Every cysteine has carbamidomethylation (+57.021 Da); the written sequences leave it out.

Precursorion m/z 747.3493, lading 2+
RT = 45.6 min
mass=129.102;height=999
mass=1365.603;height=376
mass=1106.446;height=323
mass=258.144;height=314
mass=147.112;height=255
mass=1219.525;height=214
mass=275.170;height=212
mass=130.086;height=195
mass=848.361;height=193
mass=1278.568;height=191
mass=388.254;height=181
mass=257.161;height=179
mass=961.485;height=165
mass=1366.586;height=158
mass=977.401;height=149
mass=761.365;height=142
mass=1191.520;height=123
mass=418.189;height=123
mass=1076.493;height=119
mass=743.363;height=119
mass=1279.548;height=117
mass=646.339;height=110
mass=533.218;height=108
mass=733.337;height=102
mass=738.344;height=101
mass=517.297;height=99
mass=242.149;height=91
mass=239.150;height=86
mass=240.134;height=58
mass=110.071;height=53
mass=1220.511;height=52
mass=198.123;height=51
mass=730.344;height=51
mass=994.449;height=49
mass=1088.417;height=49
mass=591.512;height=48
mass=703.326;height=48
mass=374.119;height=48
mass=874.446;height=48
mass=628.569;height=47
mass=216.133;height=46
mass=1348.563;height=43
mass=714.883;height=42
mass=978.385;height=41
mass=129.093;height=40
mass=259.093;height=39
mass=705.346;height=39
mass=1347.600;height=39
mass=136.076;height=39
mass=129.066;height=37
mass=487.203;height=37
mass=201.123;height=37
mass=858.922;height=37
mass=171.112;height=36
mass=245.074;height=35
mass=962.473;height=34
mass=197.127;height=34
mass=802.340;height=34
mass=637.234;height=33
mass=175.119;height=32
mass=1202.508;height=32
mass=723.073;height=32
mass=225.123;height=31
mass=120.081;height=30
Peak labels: 147.112 = y1, 275.170 = y2, 388.254 = y3, 517.297 = y4, 646.339 = y5, 761.365 = y6, 874.446 = y7, 961.485 = y8, 1076.493 = y9, 1191.520 = y10, 1278.568 = y11, 1365.603 = y12, 216.133 = b2, 418.189 = b4, 533.218 = b5, 733.337 = b7, 848.361 = b8, 977.401 = b9, 1106.446 = b10, 1219.525 = b11, 1347.600 = b12, 129.102 = y1-H2O, 130.086 = y1-NH3, 257.161 = y2-H2O, 258.144 = y2-NH3, 743.363 = y6-H2O, 1348.563 = y12-NH3, 198.123 = b2-H2O, 1202.508 = b11-NH3, 738.344 = prec-H2O(2+), 201.123 = int. SL, 242.149 = int. LQ, 245.074 = int. DE, 259.093 = int. EE, 374.119 = int. DEE, 487.203 = int. LDEE
Peptide call: KSSDDSLDEELQK
Posterior probability: 0.99
Modifications: none | Elemental formula: C60H100N16O28 | Calculated mass: 1492.6893 Da | Matched intensity: 80% | Source protein: Uncharacterized protein (MEDL_12583, A0A8S3QXK3) | Taxon: Mytilus edulis

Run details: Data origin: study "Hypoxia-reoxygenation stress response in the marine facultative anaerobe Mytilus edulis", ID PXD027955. The sample derives from Mytilus edulis. Experimental condition: material: digestive gland mitochondria; extract: phosphoprotein enrichment; treatment: hypoxia-reoxygenation (10 min anoxia, 15 min reoxygenation). Peptides were produced with trypsin as the protease. Which instrument? Q Exactive.